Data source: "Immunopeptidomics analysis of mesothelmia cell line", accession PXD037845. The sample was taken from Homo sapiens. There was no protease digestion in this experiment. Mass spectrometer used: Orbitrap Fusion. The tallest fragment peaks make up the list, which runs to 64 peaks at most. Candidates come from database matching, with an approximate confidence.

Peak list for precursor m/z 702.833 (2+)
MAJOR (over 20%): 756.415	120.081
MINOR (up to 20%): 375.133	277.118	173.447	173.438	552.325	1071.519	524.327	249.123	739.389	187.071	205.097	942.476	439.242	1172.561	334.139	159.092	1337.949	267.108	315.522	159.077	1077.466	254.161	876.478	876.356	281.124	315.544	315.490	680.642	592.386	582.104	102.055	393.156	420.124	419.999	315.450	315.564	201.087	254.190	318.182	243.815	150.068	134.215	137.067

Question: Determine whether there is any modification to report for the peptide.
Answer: No, none to report.

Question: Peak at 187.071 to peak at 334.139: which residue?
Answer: The separation is 147.068, consistent with phenylalanine (F) at residue mass 147.068.

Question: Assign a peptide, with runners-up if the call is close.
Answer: GEFEADPRGQLW
Estimated probability: 99%

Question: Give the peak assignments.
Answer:
ion	m/z
imm. E	102.055
imm. F	120.081
a2	159.077
imm. W	159.092
b2	187.071
internal-EA	201.087
y1	205.097
internal-EF-CO	249.123
internal-PR	254.161
internal-EF	277.118
y2	318.182
b3	334.139
internal-PRGQ	439.242
internal-PRGQL	552.325
y6-NH3	739.389
y6	756.415
y8	942.476
y9	1071.519

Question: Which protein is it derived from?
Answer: UMP-CMP kinase 2, mitochondrial (CMPK2, Q5EBM0), residues 162 to 173.